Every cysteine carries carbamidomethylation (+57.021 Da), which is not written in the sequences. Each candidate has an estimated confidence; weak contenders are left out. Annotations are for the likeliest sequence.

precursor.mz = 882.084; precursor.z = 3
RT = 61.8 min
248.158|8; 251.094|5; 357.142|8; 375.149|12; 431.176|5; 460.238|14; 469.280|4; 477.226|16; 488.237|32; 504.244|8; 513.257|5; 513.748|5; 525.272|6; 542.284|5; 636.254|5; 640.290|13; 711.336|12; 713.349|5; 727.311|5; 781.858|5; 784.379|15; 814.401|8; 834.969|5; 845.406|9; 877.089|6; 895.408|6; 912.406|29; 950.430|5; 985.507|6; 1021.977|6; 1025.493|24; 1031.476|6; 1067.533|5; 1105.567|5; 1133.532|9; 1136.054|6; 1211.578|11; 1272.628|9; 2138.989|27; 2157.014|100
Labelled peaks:
y2 +TK	248.158
y4 +ND	477.226
y5 +Y	640.290
y6 +A	711.336
y8 +NS	912.406
y9 +I	1025.493
y9^2	513.257
y20	2157.014
b4	375.149
b5 +I	488.237
b7 +PQ	713.349
b8 +T	814.401
y9-H2O^2	504.244
y19-NH3^2	1021.977
y20-H2O	2138.989
b4-H2O	357.142
b11-H2O	1067.533
a5	460.238
Peptide candidates:
#1 TSADIPQTGITADYGQINSAYNDTK, 90%
Modified residues: none; Calculated mass: 2643.2300 Da; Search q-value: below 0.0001; Taxon: Flavobacterium johnsoniae; Neutral mass: 2643.230 Da; Residues the ladder does not order: T1-D4, P6-Q7, G9-Q16, N18-S19, N22-D23, T24-K25

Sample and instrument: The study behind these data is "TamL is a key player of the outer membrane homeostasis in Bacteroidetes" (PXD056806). Organism(s): Flavobacterium johnsoniae. Sample details: medium: CYE medium. The digest was prepared with trypsin. Instrument = timsTOF Pro.